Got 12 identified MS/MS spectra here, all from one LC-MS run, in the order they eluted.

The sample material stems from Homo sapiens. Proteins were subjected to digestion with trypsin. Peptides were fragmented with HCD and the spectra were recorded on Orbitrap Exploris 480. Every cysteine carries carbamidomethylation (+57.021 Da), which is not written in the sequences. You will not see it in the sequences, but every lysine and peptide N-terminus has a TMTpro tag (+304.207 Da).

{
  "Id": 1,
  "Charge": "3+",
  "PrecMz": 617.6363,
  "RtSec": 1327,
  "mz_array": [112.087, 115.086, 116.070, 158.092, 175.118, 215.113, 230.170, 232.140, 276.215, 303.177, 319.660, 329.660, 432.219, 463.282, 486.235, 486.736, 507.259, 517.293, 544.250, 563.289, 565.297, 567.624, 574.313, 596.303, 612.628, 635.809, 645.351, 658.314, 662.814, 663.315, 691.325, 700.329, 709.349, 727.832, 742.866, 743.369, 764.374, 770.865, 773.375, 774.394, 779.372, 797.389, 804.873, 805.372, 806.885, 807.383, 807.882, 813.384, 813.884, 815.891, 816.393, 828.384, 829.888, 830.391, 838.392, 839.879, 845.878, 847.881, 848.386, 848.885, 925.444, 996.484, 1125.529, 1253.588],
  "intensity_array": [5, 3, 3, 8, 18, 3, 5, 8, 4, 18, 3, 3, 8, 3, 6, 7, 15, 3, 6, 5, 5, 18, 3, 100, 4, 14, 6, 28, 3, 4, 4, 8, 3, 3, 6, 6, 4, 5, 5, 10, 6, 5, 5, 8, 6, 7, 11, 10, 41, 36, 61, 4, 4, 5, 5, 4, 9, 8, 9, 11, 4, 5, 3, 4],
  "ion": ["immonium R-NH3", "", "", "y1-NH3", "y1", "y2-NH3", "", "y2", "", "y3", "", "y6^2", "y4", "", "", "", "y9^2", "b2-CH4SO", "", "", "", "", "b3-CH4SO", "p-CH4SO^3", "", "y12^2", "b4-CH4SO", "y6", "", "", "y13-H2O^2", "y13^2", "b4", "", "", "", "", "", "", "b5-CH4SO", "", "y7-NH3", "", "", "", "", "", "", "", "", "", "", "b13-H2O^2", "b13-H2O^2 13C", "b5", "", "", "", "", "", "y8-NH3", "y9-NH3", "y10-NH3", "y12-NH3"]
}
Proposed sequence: M(+15.99)EGAEAQRPEEAGR
How sure: firm, 99%
Cleavages seen: 9 of 13 | From protein: Pentraxin-related protein PTX3 (PTX3, P26022) | Order not fixed by the main ion series: G3-A4, A6-R8, P9-E10

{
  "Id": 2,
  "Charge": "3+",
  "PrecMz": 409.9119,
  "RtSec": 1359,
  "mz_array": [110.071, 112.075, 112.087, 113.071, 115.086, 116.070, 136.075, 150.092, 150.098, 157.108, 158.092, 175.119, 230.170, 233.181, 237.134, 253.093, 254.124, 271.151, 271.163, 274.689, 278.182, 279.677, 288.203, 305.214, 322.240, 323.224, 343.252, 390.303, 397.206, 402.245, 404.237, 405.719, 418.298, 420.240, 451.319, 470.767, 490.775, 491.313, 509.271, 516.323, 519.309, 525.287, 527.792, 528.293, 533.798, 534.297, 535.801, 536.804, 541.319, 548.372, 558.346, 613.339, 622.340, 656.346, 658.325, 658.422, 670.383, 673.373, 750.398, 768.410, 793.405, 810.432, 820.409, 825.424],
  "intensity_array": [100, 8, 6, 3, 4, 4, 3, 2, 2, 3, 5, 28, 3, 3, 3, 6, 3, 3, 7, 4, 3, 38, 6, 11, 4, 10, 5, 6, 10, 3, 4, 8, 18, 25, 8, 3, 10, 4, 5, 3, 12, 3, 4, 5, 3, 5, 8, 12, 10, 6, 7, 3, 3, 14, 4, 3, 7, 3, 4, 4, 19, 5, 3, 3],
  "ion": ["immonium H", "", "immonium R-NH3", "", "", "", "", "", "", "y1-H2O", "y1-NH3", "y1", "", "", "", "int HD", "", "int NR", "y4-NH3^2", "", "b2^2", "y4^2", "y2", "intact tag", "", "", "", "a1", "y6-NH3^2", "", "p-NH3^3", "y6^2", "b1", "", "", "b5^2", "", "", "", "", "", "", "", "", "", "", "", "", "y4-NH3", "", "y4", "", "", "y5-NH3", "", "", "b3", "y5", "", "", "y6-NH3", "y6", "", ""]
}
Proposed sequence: IHDNRIR
How sure: firm, 98%
Cleavages seen: 5 of 6 | From protein: Biglycan (BGN, P21810) | Order not fixed by the main ion series: N4-R5

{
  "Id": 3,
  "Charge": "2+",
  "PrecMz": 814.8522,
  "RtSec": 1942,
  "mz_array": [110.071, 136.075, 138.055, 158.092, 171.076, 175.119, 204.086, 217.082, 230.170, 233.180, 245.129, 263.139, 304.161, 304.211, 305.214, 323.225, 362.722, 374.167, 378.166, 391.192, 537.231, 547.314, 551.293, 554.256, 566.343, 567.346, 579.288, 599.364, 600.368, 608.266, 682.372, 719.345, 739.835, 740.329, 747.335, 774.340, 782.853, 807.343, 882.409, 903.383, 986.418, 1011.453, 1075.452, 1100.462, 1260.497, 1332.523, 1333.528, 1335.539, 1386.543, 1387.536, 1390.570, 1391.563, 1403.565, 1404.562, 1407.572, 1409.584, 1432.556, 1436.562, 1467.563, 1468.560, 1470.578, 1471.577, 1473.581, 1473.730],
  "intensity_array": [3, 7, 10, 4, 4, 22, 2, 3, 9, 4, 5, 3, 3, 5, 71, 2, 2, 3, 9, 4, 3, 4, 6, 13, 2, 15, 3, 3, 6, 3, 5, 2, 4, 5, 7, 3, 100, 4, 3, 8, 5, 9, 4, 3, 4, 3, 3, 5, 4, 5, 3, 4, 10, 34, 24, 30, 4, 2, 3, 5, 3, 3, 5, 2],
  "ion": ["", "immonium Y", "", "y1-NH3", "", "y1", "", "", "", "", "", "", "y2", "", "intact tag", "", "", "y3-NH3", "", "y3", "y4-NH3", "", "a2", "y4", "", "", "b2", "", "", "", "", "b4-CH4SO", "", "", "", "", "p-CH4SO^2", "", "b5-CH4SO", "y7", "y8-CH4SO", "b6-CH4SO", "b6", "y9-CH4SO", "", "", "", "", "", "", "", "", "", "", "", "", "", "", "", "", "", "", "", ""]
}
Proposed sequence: CNM(+15.99)GYEYSER
How sure: good, 90%
Cleavages seen: 6 of 9 | From protein: Complement factor H (CFH, P08603) | Order not fixed by the main ion series: C1-N2, G4-E6

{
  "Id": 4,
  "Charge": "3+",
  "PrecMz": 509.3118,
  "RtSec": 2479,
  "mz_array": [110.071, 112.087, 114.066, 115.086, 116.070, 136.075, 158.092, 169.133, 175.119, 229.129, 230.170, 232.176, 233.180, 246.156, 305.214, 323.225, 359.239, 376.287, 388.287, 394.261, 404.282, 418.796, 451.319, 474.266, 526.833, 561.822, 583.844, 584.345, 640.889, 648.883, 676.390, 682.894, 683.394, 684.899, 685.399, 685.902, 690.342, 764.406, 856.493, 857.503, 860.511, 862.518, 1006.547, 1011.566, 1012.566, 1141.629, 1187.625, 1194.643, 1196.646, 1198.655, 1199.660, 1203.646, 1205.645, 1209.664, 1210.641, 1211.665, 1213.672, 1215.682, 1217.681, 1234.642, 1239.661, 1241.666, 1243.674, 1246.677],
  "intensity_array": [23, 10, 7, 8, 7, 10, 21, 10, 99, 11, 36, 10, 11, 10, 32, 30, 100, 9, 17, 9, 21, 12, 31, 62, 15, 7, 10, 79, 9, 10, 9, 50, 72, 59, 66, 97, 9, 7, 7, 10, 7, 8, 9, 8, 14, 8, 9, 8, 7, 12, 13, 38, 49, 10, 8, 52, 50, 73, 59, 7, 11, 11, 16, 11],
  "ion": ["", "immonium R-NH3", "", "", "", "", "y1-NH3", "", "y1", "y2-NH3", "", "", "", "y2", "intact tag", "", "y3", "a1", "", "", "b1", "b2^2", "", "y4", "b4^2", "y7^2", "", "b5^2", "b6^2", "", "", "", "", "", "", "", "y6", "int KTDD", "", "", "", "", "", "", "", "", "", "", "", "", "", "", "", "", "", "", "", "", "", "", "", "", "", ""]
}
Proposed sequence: VKTDDIAR
How sure: firm, 99%
Cleavages seen: 6 of 7 | From protein: Protein FAM98B (FAM98B, Q52LJ0) | Order not fixed by the main ion series: T3-D4

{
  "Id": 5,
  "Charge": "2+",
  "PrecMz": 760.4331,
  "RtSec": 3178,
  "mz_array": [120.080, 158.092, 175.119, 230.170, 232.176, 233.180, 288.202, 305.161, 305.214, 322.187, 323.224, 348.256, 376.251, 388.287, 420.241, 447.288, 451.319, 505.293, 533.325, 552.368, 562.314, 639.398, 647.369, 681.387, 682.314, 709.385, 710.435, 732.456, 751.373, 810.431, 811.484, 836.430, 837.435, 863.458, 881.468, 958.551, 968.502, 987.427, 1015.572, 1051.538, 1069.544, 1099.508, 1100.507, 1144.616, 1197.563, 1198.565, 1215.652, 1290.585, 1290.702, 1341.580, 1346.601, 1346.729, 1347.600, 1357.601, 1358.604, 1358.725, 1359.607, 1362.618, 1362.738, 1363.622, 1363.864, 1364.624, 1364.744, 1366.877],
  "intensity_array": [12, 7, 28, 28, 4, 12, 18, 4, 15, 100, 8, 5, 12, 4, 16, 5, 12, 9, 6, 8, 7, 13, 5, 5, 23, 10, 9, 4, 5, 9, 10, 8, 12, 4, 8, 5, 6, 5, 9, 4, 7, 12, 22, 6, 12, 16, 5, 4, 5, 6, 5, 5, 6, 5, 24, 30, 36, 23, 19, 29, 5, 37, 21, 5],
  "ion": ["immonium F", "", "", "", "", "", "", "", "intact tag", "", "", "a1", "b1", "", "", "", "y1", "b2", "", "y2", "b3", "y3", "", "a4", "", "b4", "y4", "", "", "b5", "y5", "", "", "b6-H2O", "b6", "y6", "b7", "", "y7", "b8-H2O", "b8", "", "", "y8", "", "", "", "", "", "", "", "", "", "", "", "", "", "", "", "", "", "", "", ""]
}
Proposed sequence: AEGFTASTK
How sure: firm, 99%
Cleavages seen: 8 of 8 | From protein: Inactive carboxypeptidase-like protein X2 (CPXM2, Q8N436) | Order not fixed by the main ion series: none

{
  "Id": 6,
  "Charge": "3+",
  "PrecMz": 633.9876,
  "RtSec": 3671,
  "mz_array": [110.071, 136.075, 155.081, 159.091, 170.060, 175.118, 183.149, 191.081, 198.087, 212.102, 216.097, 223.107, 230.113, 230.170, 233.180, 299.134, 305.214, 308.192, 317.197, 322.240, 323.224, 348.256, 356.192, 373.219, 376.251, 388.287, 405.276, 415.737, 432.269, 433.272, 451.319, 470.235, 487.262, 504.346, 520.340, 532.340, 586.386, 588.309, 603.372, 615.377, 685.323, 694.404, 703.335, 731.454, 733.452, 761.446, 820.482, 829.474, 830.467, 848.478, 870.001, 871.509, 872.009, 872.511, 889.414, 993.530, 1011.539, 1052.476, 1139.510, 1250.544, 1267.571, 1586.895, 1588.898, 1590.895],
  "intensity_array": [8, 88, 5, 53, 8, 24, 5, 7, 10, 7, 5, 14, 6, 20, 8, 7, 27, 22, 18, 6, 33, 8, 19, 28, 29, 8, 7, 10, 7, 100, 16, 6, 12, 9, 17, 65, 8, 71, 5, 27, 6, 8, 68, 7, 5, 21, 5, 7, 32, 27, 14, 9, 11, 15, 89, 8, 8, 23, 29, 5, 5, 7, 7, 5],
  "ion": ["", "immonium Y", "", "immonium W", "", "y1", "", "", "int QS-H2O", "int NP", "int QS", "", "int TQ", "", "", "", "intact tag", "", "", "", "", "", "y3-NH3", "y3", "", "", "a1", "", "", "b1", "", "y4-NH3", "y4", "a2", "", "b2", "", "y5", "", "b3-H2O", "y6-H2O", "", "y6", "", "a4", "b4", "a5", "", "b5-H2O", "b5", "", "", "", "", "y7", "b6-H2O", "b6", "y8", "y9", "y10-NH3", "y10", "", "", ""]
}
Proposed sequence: QVTQSYWDTNPTR
How sure: firm, 99%
Cleavages seen: 11 of 12 | From protein: Thrombospondin-1 (THBS1, P07996) | Order not fixed by the main ion series: P11-T12

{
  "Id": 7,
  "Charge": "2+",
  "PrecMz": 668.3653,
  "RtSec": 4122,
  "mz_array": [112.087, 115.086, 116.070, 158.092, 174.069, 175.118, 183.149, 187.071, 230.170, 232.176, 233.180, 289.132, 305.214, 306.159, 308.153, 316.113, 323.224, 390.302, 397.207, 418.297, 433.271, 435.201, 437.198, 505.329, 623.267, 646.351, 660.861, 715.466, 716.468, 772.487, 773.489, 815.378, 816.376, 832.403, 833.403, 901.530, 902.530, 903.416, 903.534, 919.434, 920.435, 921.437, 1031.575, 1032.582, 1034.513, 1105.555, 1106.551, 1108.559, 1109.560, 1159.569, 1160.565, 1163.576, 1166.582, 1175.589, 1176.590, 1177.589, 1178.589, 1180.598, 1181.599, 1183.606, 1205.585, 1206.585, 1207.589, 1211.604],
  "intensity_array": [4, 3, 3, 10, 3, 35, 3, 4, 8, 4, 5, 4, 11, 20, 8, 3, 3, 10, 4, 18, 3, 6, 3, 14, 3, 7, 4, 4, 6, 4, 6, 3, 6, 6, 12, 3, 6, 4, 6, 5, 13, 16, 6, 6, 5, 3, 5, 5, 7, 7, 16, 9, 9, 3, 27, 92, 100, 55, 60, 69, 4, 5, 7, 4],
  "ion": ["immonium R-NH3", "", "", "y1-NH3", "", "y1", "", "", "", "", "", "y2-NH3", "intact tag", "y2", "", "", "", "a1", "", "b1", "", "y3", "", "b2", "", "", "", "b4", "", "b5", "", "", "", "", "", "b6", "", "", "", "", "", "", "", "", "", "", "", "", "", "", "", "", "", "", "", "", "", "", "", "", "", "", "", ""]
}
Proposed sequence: LSPLGEEMR
How sure: firm, 99%
Cleavages seen: 7 of 8 | From protein: Apolipoprotein A-I (APOA1, P02647) | Order not fixed by the main ion series: P3-L4

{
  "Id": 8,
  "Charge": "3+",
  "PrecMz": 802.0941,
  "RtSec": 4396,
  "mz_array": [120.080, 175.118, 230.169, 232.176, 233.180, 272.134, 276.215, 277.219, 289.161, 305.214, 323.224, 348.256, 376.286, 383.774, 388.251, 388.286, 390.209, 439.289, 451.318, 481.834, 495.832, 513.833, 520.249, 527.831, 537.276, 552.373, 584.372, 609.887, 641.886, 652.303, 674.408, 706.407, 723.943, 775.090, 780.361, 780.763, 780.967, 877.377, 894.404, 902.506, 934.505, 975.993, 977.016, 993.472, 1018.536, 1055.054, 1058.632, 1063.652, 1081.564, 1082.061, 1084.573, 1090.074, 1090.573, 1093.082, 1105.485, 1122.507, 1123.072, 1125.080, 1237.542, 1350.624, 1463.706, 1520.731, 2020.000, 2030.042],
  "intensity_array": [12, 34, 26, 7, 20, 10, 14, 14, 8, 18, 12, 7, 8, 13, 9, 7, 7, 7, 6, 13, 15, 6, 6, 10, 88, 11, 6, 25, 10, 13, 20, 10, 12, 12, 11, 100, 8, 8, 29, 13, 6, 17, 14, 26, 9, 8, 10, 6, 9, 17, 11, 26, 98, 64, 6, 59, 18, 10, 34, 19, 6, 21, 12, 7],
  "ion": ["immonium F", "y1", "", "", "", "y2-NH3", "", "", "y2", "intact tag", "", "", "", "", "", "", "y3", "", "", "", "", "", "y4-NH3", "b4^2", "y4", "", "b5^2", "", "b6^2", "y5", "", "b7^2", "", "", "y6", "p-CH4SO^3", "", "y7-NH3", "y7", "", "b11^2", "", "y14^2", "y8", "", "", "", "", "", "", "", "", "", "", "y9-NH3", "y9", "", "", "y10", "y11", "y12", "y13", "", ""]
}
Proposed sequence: M(+15.99)KGLIDEVNQDFTNR
How sure: firm, 99%
Cleavages seen: 14 of 14 | From protein: Fibrinogen alpha chain (FGA, P02671) | Order not fixed by the main ion series: none

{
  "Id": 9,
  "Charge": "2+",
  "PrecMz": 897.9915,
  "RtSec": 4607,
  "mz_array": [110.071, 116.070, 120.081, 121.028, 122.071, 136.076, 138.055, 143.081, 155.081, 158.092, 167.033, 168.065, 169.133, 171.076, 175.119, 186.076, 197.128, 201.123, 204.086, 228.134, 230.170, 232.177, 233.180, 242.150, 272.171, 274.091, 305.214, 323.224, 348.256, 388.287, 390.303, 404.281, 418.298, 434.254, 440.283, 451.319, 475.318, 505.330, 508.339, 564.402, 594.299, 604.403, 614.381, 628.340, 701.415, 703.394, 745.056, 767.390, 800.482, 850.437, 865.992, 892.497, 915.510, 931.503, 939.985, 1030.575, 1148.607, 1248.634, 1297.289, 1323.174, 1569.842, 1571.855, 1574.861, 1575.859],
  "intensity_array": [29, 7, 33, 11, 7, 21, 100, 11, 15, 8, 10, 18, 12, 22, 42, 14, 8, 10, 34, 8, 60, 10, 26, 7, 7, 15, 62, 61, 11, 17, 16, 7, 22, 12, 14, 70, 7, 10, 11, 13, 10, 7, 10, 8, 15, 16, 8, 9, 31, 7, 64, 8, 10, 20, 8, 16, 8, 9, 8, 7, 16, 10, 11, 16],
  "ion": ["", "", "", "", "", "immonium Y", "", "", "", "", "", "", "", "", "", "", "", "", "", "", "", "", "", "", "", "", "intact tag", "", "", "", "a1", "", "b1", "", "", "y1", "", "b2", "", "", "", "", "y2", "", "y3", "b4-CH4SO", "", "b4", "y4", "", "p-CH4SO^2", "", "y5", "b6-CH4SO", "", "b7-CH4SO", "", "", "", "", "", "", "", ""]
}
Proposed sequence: LSM(+15.99)DIDVSYK
How sure: firm, 99%
Cleavages seen: 8 of 9 | From protein: Complement C5 (C5, P01031) | Order not fixed by the main ion series: M3-D4

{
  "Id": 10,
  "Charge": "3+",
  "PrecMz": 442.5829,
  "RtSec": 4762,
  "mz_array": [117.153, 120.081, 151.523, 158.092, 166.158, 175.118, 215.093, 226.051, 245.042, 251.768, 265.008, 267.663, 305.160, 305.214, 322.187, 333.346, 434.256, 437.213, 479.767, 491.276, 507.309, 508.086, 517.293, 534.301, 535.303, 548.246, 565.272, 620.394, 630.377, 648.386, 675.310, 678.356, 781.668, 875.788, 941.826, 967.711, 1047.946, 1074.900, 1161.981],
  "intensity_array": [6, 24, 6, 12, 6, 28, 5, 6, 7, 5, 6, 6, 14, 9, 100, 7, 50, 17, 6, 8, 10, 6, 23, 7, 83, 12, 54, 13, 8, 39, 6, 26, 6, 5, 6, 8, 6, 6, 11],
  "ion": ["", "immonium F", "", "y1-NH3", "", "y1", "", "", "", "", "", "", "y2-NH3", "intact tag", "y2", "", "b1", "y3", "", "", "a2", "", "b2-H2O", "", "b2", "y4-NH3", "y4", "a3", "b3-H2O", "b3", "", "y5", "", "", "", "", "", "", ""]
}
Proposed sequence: ETLLQDFR
How sure: firm, 99%
Cleavages seen: 7 of 7 | From protein: Protein AMBP (AMBP, P02760) | Order not fixed by the main ion series: none

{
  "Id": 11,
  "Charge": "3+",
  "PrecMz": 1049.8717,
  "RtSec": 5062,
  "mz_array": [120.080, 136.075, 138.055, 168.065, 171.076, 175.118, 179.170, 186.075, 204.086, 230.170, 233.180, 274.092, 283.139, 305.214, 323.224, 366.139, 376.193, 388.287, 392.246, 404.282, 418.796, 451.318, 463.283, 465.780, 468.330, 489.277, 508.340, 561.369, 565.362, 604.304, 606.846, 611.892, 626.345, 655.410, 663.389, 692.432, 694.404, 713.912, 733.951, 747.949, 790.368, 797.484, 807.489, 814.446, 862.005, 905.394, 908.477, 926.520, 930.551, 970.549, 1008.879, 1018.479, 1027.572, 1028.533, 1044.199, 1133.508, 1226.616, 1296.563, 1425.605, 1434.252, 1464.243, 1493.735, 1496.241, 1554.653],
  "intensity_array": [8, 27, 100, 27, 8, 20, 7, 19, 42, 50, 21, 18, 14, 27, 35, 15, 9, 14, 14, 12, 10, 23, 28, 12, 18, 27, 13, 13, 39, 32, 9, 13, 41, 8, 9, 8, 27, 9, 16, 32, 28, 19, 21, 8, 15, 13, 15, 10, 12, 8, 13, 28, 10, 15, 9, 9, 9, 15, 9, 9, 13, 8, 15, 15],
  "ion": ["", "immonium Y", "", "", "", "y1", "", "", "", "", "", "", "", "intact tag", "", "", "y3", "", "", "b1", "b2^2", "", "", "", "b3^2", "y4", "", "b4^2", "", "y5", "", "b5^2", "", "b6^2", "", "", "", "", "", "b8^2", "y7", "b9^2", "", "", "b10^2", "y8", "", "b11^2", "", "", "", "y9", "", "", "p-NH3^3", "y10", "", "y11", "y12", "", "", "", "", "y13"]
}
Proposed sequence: VKVWTSGQVEEYDLDADDINSR
How sure: firm, 99%
Cleavages seen: 18 of 21 | From protein: Aquaporin-1 (AQP1, P29972) | Order not fixed by the main ion series: G7-Q8, A16-D17, N20-S21

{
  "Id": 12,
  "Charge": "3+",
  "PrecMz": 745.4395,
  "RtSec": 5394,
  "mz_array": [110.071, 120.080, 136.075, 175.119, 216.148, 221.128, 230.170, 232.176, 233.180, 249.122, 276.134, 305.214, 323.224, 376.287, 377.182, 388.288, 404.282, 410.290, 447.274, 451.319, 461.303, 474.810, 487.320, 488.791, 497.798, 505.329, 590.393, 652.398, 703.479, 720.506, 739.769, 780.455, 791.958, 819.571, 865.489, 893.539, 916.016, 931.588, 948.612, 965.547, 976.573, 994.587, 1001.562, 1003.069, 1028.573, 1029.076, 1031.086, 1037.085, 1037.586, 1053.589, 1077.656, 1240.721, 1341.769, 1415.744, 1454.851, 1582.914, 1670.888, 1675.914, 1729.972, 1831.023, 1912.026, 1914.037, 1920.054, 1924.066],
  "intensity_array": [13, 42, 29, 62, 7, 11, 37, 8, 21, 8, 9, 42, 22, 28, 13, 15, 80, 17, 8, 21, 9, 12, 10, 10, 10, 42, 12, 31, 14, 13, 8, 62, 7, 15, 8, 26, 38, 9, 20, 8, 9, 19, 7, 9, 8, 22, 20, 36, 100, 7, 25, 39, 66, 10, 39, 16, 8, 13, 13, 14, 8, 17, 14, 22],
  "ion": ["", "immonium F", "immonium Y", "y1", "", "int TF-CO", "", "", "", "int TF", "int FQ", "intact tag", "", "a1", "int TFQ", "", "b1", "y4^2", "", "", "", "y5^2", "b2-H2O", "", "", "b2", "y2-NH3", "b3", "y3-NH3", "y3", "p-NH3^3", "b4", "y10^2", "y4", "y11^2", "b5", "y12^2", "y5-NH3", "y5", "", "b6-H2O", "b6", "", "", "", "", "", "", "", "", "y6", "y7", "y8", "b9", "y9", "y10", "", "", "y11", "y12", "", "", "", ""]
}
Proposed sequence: VTFQLTYEEVLKR
How sure: firm, 99%
Cleavages seen: 11 of 12 | From protein: Inter-alpha-trypsin inhibitor heavy chain H1 (ITIH1, P19827) | Order not fixed by the main ion series: L11-K12